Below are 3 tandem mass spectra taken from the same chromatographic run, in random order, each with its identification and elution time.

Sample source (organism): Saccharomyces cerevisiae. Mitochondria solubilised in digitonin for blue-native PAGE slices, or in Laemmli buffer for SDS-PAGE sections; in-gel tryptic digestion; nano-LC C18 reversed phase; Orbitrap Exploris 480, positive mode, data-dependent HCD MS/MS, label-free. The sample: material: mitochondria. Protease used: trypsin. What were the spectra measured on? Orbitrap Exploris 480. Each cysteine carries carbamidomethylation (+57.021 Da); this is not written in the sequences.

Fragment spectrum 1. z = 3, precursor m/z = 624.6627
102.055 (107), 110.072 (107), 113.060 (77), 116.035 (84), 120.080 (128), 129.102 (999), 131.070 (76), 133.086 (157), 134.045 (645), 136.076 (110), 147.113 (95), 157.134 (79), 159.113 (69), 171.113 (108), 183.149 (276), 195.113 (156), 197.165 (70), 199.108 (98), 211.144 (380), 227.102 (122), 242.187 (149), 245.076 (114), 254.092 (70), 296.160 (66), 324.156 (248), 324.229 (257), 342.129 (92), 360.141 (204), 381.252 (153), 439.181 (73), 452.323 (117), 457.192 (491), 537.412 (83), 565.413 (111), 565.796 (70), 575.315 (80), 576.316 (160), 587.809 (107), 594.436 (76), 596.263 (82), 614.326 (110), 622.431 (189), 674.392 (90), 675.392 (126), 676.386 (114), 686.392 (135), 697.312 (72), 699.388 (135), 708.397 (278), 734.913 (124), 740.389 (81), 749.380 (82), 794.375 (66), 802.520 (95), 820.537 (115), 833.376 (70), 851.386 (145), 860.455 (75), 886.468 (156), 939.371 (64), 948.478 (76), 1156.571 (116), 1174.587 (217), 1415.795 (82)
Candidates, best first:
- KIPLLGPTLEDHTPPED (confidence 99%)
Marked peaks:
immonium E	102.055
immonium H	110.072
y1-H2O	116.035
y1	134.045
b2	242.187
y2-H2O	245.076
TPP internal	296.160
PPE internal	324.156
IPL internal	324.229
y3-H2O	342.129
y3	360.141
PLLG internal	381.252
y4-H2O	439.181
b4	452.323
y4	457.192
a5	537.412
b5	565.413
a6	594.436
b6	622.431
b13-H2O^2	699.388
b13^2	708.397
b8-H2O	802.520
b8	820.537
y8	939.371
b13	1415.795
Recorded at 101.3 min

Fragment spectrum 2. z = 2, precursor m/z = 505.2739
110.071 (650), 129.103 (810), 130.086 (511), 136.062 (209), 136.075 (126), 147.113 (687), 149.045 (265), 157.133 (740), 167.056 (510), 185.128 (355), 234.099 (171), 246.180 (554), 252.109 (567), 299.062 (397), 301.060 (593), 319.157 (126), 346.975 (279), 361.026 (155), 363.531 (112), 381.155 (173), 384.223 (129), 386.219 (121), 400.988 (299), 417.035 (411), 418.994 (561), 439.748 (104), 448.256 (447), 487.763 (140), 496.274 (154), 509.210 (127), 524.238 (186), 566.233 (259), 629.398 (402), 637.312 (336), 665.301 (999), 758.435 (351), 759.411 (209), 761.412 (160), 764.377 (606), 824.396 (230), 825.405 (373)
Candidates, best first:
- GGHEGAGVVVK (confidence 99%)
Marked peaks:
immonium H	110.071
y1-H2O	129.103
y1-NH3	130.086
y1	147.113
b3-H2O	234.099
y2	246.180
b3	252.109
b4	381.155
y9^2	448.256
p-H2O^2	496.274
b6	509.210
b7	566.233
y7	629.398
b8	665.301
y8	758.435
b9	764.377
Recorded at 36.8 min

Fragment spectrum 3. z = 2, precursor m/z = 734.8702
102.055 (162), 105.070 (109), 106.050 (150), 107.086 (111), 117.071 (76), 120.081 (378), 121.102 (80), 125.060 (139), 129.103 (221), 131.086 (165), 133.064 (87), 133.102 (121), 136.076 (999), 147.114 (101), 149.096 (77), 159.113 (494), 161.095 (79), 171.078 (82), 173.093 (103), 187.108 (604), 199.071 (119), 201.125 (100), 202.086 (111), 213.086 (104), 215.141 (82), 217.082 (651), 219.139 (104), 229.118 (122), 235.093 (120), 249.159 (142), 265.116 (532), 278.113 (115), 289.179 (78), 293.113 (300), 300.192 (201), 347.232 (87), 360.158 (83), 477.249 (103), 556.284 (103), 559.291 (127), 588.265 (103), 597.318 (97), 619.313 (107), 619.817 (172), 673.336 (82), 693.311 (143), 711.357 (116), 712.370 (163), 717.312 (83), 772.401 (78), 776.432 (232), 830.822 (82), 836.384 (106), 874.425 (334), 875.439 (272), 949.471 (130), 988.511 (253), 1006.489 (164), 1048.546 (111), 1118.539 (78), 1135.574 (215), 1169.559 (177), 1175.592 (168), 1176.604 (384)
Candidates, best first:
- SVIYNKAPDFVES (confidence 99%)
Marked peaks:
immonium E	102.055
y1	106.050
immonium F	120.081
immonium Y	136.076
a2	159.113
b2	187.108
VE-CO internal	201.125
PD internal	213.086
y2-H2O	217.082
VE internal	229.118
y2	235.093
YN internal	278.113
b3	300.192
PDF internal	360.158
YNKA internal	477.249
b5-H2O	559.291
PDFVE internal	588.265
y6	693.311
b7	776.432
y8-H2O	874.425
b9	988.511
y9	1006.489
b10	1135.574
y10	1169.559
Recorded at 90.6 min